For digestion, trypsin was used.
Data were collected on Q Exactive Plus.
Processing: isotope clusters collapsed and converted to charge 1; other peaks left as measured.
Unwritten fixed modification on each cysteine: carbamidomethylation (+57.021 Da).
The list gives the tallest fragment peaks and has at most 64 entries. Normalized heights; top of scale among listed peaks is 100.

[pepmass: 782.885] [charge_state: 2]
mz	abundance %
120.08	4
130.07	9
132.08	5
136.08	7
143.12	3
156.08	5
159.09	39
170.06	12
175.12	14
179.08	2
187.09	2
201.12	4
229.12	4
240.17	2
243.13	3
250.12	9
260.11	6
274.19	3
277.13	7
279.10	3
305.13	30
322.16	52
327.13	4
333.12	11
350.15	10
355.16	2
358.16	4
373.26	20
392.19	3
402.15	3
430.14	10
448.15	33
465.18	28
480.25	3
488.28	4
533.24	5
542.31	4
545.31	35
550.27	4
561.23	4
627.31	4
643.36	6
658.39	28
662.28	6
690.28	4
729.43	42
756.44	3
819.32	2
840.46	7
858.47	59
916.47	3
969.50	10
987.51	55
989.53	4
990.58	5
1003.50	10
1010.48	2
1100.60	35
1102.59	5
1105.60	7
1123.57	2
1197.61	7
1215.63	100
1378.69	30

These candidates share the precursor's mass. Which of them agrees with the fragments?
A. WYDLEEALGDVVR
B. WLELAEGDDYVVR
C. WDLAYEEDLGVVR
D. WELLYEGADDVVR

A fits best.

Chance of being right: 0.99
Fragment ions:
mz,ion
136.08,imm Y
159.09,imm W
175.12,y1+
201.12,internal DL-CO
229.12,internal DL
243.13,internal LE
274.19,y2+
279.10,internal YD
322.16,a2+
350.15,b2+
358.16,internal DLE
373.26,y3+
392.19,internal YDL
465.18,b3+
488.28,y4+
545.31,y5+
658.39,y6+
729.43,y7+
840.46,y8-H2O+
858.47,y8+
969.50,y9-H2O+
987.51,y9+
1100.60,y10+
1197.61,y11-H2O+
1215.63,y11+
1378.69,y12+